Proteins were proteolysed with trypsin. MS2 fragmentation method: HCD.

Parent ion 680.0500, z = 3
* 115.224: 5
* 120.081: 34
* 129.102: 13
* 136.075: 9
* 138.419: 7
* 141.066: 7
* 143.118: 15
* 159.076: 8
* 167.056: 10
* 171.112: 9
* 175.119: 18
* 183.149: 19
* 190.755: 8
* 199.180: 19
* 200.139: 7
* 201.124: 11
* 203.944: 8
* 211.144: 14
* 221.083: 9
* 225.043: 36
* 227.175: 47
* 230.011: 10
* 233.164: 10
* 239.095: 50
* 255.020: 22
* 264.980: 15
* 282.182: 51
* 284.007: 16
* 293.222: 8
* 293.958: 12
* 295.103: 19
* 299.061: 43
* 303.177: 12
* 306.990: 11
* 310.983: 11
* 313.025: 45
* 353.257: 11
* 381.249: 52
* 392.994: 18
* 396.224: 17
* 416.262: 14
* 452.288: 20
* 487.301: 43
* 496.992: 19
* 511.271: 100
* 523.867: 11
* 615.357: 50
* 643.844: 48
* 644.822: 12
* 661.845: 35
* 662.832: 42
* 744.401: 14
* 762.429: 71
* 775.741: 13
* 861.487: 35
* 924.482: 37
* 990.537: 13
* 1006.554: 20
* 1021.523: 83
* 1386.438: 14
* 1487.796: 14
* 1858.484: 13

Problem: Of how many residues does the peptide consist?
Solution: Peptide length = 19 residues.

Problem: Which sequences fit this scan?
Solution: AVPLAVPLGQ[+0.9840]TEVFQALQR [98%]

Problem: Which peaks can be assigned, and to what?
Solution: imm. F (120.081), a2 (143.118), b2 (171.112), y1 (175.119), int PLA (282.182), y2 (303.177), a4 (353.257), b4 (381.249), y3 (416.262), b5 (452.288), y4 (487.301), y5 (615.357), y13 2+ (744.401), y6 (762.429), y7 (861.487), y8 (990.537), y13 (1487.796)

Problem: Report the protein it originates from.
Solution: THO complex subunit 6 (THOC6, Q86W42), residues 4 to 22.

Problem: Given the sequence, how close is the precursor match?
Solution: Theoretical m/z 680.0492; mass error +1.1 ppm.

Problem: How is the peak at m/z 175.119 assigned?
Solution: The ion y1 accounts for m/z 175.119: the last residue (R), charge 1+.